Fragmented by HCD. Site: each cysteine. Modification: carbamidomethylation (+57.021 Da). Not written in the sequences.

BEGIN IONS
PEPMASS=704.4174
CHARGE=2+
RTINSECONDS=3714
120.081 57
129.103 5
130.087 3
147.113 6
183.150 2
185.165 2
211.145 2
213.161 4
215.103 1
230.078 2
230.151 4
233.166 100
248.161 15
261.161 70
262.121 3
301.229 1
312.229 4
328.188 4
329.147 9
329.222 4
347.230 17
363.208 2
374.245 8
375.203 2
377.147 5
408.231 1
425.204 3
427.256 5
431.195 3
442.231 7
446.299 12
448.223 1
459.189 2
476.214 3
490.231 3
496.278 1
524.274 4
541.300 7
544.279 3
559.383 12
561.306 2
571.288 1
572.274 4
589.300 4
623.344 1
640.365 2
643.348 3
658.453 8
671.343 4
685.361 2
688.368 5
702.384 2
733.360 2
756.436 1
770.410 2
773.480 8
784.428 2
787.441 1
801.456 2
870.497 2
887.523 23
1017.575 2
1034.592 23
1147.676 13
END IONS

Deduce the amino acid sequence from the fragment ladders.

In neutral form, the 2+ precursor at m/z 704.4174 has a mass of 1406.820 Da.

y series, C-terminal end first, starting from the mass of water plus a proton (19.018):
y1 147.113: +128.095 = K
y2 248.161: +101.048 = T
y3 347.230: +99.069 = V
y4 446.299: +99.069 = V
y5 559.383: +113.084 = L/I
y6 658.453: +99.070 = V
y7 773.480: +115.027 = D
y8 887.523: +114.043 = N
y9 1034.592: +147.069 = F
y10 1147.676: +113.084 = L/I
Spacing between the final y ion and MH+: 260.15 = a gap that fits F + L/I (order open)

From a start of one proton (1.007), the b ions read from the N-terminal end:
b2 261.161: +260.154 = a gap that fits F + L/I (order open)
b3 374.245: +113.084 = L/I

Result: (260.154 Da)LFNDVLVVTK, incomplete where a mass is shown. L is written for L/I.

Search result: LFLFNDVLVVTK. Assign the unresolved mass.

Gap 260.154 -> LF (260.152)
Its calculated mass is 1406.817 Da, and the precursor gives 1406.820.

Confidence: confident
Peak labels: [(120.081, "immonium F"), (129.103, "y1-H2O"), (130.087, "y1-NH3"), (147.113, "y1"), (185.165, "VL-CO internal"), (213.161, "VL internal"), (215.103, "DV internal"), (230.078, "ND internal"), (230.151, "y2-H2O"), (233.166, "a2"), (248.161, "y2"), (261.161, "b2"), (262.121, "FN internal"), (312.229, "VLV internal"), (328.188, "DVL internal"), (329.147, "NDV internal"), (329.222, "y3-H2O"), (347.230, "y3"), (374.245, "b3"), (375.203, "LFN internal"), (377.147, "FND internal"), (408.231, "FLF internal"), (427.256, "DVLV internal"), (442.231, "NDVL internal"), (446.299, "y4"), (476.214, "FNDV internal"), (490.231, "LFND internal"), (559.383, "y5"), (658.453, "y6"), (733.360, "b6-NH3"), (773.480, "y7"), (870.497, "y8-NH3"), (887.523, "y8"), (1034.592, "y9"), (1147.676, "y10")]